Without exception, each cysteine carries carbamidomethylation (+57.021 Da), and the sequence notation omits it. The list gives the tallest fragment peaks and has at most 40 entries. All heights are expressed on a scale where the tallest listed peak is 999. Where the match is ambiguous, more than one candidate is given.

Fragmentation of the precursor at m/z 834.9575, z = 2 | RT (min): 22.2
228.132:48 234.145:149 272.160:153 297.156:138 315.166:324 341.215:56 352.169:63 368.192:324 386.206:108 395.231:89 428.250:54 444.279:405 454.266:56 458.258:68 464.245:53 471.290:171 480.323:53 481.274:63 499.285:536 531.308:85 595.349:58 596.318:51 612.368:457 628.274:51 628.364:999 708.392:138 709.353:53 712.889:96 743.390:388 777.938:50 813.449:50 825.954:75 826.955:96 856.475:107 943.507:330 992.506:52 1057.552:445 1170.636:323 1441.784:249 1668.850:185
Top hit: NISALINSLDPSPISK (prob. 0.99)
Calculated monoisotopic mass: 1667.9094 Da
Precursor error: -5.4 ppm
Bond coverage: 13 of 15
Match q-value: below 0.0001
Taxon: Saccharomyces cerevisiae
Observed mass: 1667.900 Da
Annotated peaks:
m/z 228.132: b2
m/z 234.145: y2
m/z 272.160: internal ISA
m/z 297.156: b3-H2O
m/z 315.166: b3
m/z 341.215: internal LIN
m/z 368.192: b4-H2O
m/z 386.206: b4
m/z 428.250: internal LINS
m/z 444.279: y4
m/z 471.290: a5
m/z 481.274: b5-H2O
m/z 499.285: b5
m/z 531.308: y5
m/z 595.349: b6-NH3
m/z 612.368: b6
m/z 628.364: y6
m/z 708.392: b7-H2O
m/z 712.889: y14-NH3²⁺
m/z 743.390: y7
m/z 777.938: y15²⁺
m/z 813.449: b8
m/z 825.954: precursor-H2O²⁺
m/z 856.475: y8
m/z 943.507: y9
m/z 1057.552: y10
m/z 1170.636: y11
m/z 1441.784: y14

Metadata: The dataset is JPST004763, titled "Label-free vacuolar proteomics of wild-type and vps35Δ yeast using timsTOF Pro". The sample analysed here came from Saccharomyces cerevisiae. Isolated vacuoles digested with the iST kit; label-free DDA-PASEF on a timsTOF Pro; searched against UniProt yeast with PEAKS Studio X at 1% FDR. Sample conditions: strain: BY4741; material: isolated vacuoles; genotype: vps35 deletion; time: stationary phase. Protein cleavage by trypsin. Which instrument? timsTOF Pro.